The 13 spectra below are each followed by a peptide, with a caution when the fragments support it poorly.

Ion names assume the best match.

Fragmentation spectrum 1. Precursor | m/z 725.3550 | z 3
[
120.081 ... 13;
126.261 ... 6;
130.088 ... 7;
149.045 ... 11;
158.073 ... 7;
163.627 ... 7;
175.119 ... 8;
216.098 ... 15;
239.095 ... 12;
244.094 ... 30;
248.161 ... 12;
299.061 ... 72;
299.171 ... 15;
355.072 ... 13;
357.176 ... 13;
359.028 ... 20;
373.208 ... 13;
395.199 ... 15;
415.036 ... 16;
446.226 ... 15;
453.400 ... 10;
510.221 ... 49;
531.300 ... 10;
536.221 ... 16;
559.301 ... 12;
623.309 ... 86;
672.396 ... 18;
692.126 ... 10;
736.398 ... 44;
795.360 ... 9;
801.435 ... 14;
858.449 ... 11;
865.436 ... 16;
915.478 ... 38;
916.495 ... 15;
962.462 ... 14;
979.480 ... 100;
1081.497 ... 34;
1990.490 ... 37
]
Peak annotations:
| m/z | ion |
|---|---|
| 248.161 | y2 |
| 395.199 | y3 |
| 510.221 | y4 |
| 623.309 | y5 |
| 736.398 | y6 |
| 865.436 | y7 |
| 979.480 | y8 |
| 299.171 | b3 |
| 795.360 | b7 |
| 1081.497 | b10 |
| 130.088 | y1-NH3 |
| 446.226 | y4-CH4SO |
| 672.396 | y6-CH4SO |
| 801.435 | y7-CH4SO |
| 915.478 | y8-CH4SO |
| 962.462 | y8-NH3 |
| 216.098 | internal SQ |
| 244.094 | internal NE |
| 357.176 | internal INE |
| 120.081 | imm(F) |
Match: LQGYGFESQAINEIIDM[+15.9949]TK at M+1 [near certain]
Elemental formula: C95H149N23O33S; Calculated mass: 2172.0409 Da; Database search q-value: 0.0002; Organism: Trichoplusia ni

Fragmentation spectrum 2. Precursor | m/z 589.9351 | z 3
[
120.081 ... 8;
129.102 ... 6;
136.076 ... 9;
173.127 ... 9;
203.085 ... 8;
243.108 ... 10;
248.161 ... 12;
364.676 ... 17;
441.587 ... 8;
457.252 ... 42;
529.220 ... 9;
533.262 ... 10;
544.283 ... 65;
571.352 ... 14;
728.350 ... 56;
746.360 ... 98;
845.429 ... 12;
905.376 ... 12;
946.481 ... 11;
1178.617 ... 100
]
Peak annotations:
| m/z | ion |
|---|---|
| 457.252 | y4 |
| 544.283 | y5 |
| 746.360 | y6 |
| 845.429 | y7 |
| 946.481 | y8 |
| 243.108 | b2 |
| 728.350 | y6-H2O |
| 364.676 | y6-H2O 2+ |
| 905.376 | b8-H2O |
| 136.076 | imm(Y) |
Match: NQYDSDVTVW[+15.9949]SPQGR [toss-up]

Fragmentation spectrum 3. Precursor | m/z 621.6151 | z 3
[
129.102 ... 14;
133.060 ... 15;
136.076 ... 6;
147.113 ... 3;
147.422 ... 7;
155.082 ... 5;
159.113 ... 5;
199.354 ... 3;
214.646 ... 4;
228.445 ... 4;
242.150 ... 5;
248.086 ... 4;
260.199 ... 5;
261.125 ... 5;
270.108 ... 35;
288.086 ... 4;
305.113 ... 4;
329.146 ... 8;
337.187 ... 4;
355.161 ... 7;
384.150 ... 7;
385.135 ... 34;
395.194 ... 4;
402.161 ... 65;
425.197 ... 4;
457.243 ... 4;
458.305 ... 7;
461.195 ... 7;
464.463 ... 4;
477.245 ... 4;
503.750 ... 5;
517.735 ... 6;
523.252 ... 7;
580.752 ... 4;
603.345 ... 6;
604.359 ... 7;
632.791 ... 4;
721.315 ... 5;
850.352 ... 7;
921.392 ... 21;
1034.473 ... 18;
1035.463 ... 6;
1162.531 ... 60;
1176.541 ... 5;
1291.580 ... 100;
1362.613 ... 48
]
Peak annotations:
| m/z | ion |
|---|---|
| 133.060 | y1 |
| 248.086 | y2 |
| 305.113 | y3 |
| 402.161 | y4 |
| 721.315 | b6 |
| 850.352 | b7 |
| 921.392 | b8 |
| 461.195 | b8 2+ |
| 1034.473 | b9 |
| 517.735 | b9 2+ |
| 1162.531 | b10 |
| 1291.580 | b11 |
| 1362.613 | b12 |
| 288.086 | y3-NH3 |
| 384.150 | y4-H2O |
| 385.135 | y4-NH3 |
| 159.113 | a2 |
| 155.082 | internal PG |
| 242.150 | internal LQ |
| 270.108 | internal PGD |
| 329.146 | internal QEA |
Match: SVEMHHEALQEAVPGDN [near certain]
Elemental formula: C77H119N23O29S; Calculated mass: 1861.8265 Da; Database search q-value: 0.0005

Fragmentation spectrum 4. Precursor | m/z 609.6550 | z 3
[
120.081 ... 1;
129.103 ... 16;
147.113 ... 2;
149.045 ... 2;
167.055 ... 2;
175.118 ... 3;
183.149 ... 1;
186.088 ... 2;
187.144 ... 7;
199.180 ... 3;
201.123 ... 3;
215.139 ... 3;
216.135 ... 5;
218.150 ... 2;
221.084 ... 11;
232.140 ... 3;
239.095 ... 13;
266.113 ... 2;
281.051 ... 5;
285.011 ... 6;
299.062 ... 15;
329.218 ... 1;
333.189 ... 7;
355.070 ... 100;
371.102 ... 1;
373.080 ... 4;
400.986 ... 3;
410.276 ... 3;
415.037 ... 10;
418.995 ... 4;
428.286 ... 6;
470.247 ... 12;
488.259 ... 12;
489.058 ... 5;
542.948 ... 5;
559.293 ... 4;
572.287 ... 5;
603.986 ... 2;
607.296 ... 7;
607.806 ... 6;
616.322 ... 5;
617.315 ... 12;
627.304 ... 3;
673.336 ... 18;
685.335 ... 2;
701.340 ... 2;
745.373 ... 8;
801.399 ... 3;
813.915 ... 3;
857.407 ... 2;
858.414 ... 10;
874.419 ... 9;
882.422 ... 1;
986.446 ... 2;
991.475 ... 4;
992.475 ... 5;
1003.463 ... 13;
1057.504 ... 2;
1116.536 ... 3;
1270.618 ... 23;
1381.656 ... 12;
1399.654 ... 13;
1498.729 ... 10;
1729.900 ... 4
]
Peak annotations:
| m/z | ion |
|---|---|
| 175.118 | y1 |
| 232.140 | y2 |
| 333.189 | y3 |
| 470.247 | y4 |
| 617.315 | y5 |
| 745.373 | y6 |
| 874.419 | y7 |
| 1003.463 | y8 |
| 1116.536 | y9 |
| 607.296 | y10 2+ |
| 1270.618 | y11 |
| 1399.654 | y12 |
| 1498.729 | y13 |
| 813.915 | y14 2+ |
| 542.948 | y14 3+ |
| 201.123 | b2 |
| 329.218 | b3 |
| 428.286 | b4 |
| 627.304 | y11-NH3 2+ |
| 1381.656 | y12-H2O |
| 410.276 | b4-H2O |
| 120.081 | imm(F) |
Match: LSKVEGPLEEQFHTGR [very likely]
Elemental formula: C80H127N23O26; Calculated mass: 1825.9323 Da

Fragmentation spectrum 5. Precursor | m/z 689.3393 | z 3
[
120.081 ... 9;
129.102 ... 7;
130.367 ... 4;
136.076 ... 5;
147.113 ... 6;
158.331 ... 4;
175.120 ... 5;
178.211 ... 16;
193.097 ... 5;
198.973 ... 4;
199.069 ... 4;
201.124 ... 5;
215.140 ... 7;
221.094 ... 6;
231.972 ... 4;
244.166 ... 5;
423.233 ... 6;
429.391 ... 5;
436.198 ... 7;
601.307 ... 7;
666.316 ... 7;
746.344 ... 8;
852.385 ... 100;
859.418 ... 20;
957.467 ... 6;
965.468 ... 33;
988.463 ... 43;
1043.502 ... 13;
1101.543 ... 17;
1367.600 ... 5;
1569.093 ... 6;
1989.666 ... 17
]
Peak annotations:
| m/z | ion |
|---|---|
| 175.120 | y1 |
| 423.233 | y3 |
| 666.316 | y5 |
| 852.385 | y7 |
| 965.468 | y8 |
| 746.344 | b7 |
| 859.418 | b8 |
| 988.463 | b9 |
| 1101.543 | b10 |
| 120.081 | imm(F) |
Match: KGESQTN[+0.9840]IEILGEQDFTR [likely]; KGESQ[+0.9840]TNIEILGEQDFTR [long shot]
These differ only in where the modification sits.

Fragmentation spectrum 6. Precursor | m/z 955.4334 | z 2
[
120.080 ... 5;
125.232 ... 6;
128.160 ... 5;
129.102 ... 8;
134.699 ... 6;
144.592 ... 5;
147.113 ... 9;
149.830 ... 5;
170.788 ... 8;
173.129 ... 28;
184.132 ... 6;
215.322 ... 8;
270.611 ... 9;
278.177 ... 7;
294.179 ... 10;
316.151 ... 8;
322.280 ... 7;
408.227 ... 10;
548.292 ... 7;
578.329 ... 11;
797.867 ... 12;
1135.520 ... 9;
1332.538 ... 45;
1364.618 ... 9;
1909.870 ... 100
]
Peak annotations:
| m/z | ion |
|---|---|
| 147.113 | y1 |
| 294.179 | y2 |
| 408.227 | y3 |
| 578.329 | y5 |
| 1135.520 | y10 |
| 1364.618 | y12 |
| 797.867 | y14 2+ |
| 316.151 | b3 |
| 1332.538 | b12 |
| 129.102 | y1-H2O |
| 173.129 | a2 |
| 1909.870 | precursor |
| 120.080 | imm(F) |
Match: SIDETTQAMAFDGINFK plus a sodium ion in place of a proton (+21.982 Da), site not determined [toss-up]

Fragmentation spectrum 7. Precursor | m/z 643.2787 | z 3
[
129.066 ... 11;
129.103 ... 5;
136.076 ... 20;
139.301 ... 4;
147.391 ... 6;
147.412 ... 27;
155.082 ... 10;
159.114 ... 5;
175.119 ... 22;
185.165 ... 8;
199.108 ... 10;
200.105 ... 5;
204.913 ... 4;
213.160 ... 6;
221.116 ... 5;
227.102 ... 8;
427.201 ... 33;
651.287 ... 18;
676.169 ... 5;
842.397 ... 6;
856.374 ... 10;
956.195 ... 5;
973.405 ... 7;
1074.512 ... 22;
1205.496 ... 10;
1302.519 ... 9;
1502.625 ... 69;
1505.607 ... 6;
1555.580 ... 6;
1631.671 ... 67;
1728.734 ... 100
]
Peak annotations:
| m/z | ion |
|---|---|
| 175.119 | y1 |
| 427.201 | y3 |
| 1502.625 | y11 |
| 1631.671 | y12 |
| 1728.734 | y13 |
| 129.066 | b2 |
| 200.105 | b3 |
| 973.405 | y7-NH3 |
| 199.108 | internal PE-CO |
| 227.102 | internal PE |
| 136.076 | imm(Y) |
Match: GAAPESDFYYERN[+0.9840]HDR [likely]

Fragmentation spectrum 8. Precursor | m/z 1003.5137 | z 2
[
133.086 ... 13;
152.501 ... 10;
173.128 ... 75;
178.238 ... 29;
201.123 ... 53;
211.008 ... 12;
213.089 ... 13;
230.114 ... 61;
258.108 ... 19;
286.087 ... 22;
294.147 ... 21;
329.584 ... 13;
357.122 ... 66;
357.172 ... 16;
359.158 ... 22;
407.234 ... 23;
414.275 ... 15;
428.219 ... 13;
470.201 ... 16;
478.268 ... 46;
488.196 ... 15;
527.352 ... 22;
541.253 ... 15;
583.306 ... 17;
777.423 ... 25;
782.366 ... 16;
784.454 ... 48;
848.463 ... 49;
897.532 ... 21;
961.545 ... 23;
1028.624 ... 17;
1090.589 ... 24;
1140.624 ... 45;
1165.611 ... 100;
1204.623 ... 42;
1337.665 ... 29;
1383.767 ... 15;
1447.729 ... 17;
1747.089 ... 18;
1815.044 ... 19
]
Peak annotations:
| m/z | ion |
|---|---|
| 294.147 | y2 |
| 407.234 | y3 |
| 478.268 | y4 |
| 777.423 | y7 |
| 848.463 | y8 |
| 961.545 | y9 |
| 1090.589 | y10 |
| 1204.623 | y11 |
| 201.123 | b2 |
| 414.275 | y4-CH4SO |
| 541.253 | b5-H2O |
| 173.128 | a2 |
| 258.108 | internal AAD |
| 359.158 | internal TQE |
| 428.219 | internal NELA |
Match: TVTQEELNELAADIALM[+15.9949]K at M+1 [near certain]
Elemental formula: C85H145N21O32S; Calculated mass: 2004.0085 Da; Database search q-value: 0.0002; Organism: Trichoplusia ni

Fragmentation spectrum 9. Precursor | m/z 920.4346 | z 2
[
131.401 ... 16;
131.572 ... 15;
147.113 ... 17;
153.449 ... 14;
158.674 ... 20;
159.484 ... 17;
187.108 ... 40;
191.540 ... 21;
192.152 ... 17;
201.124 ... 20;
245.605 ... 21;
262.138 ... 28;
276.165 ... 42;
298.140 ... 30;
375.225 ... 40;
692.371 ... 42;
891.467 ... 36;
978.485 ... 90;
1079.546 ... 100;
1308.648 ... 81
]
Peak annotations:
| m/z | ion |
|---|---|
| 147.113 | y1 |
| 262.138 | y2 |
| 375.225 | y3 |
| 692.371 | y5 |
| 891.467 | y7 |
| 978.485 | y8 |
| 1079.546 | y9 |
| 1308.648 | y11 |
| 201.124 | b2 |
| 298.140 | b3-H2O |
Match: VTDSETQTSAQW[+31.9898]VLDK [very likely]
Elemental formula: C77H122N20O32; Calculated mass: 1838.8534 Da; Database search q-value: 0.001; Organism: Trichoplusia ni

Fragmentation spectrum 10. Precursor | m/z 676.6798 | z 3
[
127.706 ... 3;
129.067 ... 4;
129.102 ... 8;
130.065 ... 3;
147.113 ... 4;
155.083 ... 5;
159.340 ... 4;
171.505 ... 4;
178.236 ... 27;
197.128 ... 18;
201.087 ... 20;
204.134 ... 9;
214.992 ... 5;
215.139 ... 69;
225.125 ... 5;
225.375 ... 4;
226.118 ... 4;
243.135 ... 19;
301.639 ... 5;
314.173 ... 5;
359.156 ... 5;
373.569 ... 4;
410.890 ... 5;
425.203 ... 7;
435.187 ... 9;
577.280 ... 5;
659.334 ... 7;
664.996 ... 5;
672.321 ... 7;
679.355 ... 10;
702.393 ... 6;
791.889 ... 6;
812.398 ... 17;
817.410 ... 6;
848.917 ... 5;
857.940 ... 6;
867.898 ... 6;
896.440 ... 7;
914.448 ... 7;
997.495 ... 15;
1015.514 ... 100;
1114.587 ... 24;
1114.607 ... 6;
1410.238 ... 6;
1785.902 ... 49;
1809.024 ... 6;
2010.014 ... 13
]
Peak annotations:
| m/z | ion |
|---|---|
| 147.113 | y1 |
| 204.134 | y2 |
| 702.393 | y6 |
| 817.410 | y7 |
| 1015.514 | y9 |
| 1114.587 | y10 |
| 679.355 | y12 2+ |
| 857.940 | y15 2+ |
| 1785.902 | y16 |
| 243.135 | b2 |
| 314.173 | b3 |
| 914.448 | b8 |
| 129.102 | y1-H2O |
| 997.495 | y9-H2O |
| 848.917 | y15-H2O 2+ |
| 225.125 | b2-H2O |
| 425.203 | b4-H2O |
| 896.440 | b8-H2O |
| 215.139 | a2 |
| 197.128 | internal VP |
| 201.087 | internal AE |
| 359.156 | internal DKD |
Match: EIAEIDKDVPTN[+0.9840]RINDGK [very likely]
Elemental formula: C85H142N24O33; Calculated mass: 2027.0171 Da; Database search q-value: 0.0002; Organism: Trichoplusia ni

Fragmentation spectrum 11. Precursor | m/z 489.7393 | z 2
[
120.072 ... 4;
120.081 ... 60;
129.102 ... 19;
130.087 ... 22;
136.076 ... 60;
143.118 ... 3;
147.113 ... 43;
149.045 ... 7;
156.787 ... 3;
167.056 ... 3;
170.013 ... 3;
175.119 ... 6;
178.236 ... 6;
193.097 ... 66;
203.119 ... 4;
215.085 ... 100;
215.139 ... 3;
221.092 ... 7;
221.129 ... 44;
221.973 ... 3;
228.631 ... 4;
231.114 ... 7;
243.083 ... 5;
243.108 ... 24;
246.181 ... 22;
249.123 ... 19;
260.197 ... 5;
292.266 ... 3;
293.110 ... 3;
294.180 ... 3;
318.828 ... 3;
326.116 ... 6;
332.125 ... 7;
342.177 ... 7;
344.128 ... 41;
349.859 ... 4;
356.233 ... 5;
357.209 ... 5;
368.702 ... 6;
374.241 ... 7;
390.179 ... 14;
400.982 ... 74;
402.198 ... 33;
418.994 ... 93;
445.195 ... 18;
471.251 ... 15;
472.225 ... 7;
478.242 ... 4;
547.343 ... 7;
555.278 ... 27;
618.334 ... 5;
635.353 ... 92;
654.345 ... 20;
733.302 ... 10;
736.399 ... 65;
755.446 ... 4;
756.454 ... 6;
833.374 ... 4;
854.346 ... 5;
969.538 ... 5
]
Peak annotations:
| m/z | ion |
|---|---|
| 147.113 | y1 |
| 246.181 | y2 |
| 374.241 | y3 |
| 635.353 | y5 |
| 736.399 | y6 |
| 368.702 | y6 2+ |
| 243.083 | b2 |
| 344.128 | b3 |
| 733.302 | b6 |
| 129.102 | y1-H2O |
| 130.087 | y1-NH3 |
| 356.233 | y3-H2O |
| 357.209 | y3-NH3 |
| 471.251 | y4-NH3 |
| 618.334 | y5-NH3 |
| 326.116 | b3-H2O |
| 215.085 | a2 |
| 221.129 | internal TF-CO |
| 231.114 | internal TF-H2O |
| 243.108 | internal NQ |
| 249.123 | internal TF |
| 342.177 | internal NQV |
| 390.179 | internal FNQ |
| 120.081 | imm(F) |
Match: C[+39.9949]VTFNQVK [likely]

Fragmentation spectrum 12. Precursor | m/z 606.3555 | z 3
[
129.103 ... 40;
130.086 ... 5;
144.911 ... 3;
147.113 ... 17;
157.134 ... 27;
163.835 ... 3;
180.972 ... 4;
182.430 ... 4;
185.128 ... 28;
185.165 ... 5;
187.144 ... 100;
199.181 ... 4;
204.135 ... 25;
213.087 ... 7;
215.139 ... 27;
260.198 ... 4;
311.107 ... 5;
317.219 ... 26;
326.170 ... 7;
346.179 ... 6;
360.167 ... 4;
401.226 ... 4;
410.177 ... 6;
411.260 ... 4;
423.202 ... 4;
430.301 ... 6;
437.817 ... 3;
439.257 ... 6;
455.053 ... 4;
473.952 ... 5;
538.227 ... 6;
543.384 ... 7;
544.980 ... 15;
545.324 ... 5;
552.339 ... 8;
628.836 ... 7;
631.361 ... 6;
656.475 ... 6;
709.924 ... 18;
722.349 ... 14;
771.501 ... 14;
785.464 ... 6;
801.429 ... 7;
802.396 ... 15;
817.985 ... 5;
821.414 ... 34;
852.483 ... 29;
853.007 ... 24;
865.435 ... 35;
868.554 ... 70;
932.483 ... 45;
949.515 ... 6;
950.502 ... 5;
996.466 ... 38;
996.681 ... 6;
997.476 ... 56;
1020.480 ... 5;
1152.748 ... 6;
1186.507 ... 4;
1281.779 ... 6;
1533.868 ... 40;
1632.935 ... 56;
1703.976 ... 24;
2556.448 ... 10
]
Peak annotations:
| m/z | ion |
|---|---|
| 147.113 | y1 |
| 204.135 | y2 |
| 317.219 | y3 |
| 430.301 | y4 |
| 543.384 | y5 |
| 656.475 | y6 |
| 771.501 | y7 |
| 868.554 | y8 |
| 1152.748 | y11 |
| 1281.779 | y12 |
| 709.924 | y13 2+ |
| 1533.868 | y14 |
| 1632.935 | y15 |
| 544.980 | y15 3+ |
| 1703.976 | y16 |
| 852.483 | y16 2+ |
| 185.128 | b2 |
| 722.349 | b7 |
| 821.414 | b8 |
| 949.515 | b9 |
| 129.103 | y1-H2O |
| 130.086 | y1-NH3 |
| 932.483 | b9-NH3 |
| 628.836 | b12-H2O 2+ |
| 157.134 | a2 |
| 213.087 | internal PD |
| 326.170 | internal PDI |
| 423.202 | internal AVDH |
| 439.257 | internal PDIL |
| 552.339 | internal PDILI |
Match: LAVDHEGVKPDILILGK [near certain]
Elemental formula: C83H141N21O24; Calculated mass: 1816.0458 Da; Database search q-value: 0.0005; Organism: Trichoplusia ni

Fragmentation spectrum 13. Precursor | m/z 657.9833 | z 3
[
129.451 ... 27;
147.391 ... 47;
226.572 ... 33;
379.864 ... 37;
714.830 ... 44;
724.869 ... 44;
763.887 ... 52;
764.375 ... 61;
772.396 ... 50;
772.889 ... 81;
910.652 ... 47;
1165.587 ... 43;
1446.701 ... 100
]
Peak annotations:
| m/z | ion |
|---|---|
| 1165.587 | y10 |
| 1446.701 | y13 |
| 772.396 | y14 2+ |
Match: GDASPPPSPPDNAQPRPDR at M+1 [long shot]

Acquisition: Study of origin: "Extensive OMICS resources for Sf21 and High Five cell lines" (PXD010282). The study covers Spodoptera frugiperda and Trichoplusia ni. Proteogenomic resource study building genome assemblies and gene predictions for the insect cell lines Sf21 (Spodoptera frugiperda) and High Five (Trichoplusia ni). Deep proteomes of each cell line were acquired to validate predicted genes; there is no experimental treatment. Protein cleavage by trypsin. Peaks come from MaxQuant's processed lists, in which most multiply charged fragments are given as 1+.